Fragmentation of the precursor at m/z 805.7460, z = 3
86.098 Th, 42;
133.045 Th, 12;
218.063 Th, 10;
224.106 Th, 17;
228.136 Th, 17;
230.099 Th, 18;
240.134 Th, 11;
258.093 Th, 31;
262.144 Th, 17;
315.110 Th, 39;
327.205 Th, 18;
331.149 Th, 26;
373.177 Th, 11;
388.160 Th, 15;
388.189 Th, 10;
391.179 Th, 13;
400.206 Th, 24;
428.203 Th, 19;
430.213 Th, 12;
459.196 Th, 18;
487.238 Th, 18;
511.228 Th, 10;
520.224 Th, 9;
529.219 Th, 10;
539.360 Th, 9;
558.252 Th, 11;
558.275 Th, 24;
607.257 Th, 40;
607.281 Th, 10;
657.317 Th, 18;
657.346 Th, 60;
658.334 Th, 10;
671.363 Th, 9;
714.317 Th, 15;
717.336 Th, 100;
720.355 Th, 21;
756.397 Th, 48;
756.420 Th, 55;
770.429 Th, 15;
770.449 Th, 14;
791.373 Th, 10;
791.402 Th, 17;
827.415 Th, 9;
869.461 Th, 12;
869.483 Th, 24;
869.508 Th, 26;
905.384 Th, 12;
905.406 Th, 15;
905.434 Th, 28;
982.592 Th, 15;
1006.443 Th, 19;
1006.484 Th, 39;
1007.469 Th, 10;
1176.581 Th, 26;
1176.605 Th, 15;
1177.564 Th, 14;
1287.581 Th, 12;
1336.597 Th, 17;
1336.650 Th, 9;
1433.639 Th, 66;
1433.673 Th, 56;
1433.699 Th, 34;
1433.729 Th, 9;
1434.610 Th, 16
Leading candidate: VAC(+57.02)VQVVIIPC(+57.02)GITNALSEEDK
Probability correct: 0.99
Mods: carbamidomethylation on C3 and carbamidomethylation on C11 | Molecular formula: C103H175N27O35S2 | Monoisotopic mass: 2414.2185 Da | Precursor mass error: -1.0 ppm | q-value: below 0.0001 | Species: Homo sapiens | Observed mass: 2414.216 Da
Peak identities:
* 86.098 = Imm-L/I
* 133.045 = Imm-C(cam)
* 218.063 = internal-C(+57.02)G
* 228.136 = internal-VQ
* 230.099 = internal-PC(+57.02)-CO
* 258.093 = internal-PC(+57.02)
* 262.144 = y2
* 327.205 = internal-VQV
* 331.149 = b3
* 373.177 = y3-H2O
* 391.179 = y3
* 430.213 = b4
* 487.238 = internal-C(+57.02)VQV
* 520.224 = y4
* 558.275 = b5
* 607.257 = y5
* 657.346 = b6
* 717.336 = y13²⁺
* 720.355 = y6
* 756.397 = b7
* 791.373 = y7
* 869.483 = b8
* 905.434 = y8
* 982.592 = b9
* 1006.484 = y9
* 1176.581 = y11
* 1336.597 = y12
* 1433.673 = y13

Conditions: Species of origin: Homo sapiens. Tryptic peptides from 4 µg cell lysate, injected onto 2 m monolithic silica C18 capillary column (100 µm i.d.), 8 h gradient at 500 nL/min, TripleTOF 5600. Experimental condition: material: induced pluripotent stem cells; strain: 32R1-P32. The digestion used trypsin. Source instrument: TripleTOF 5600.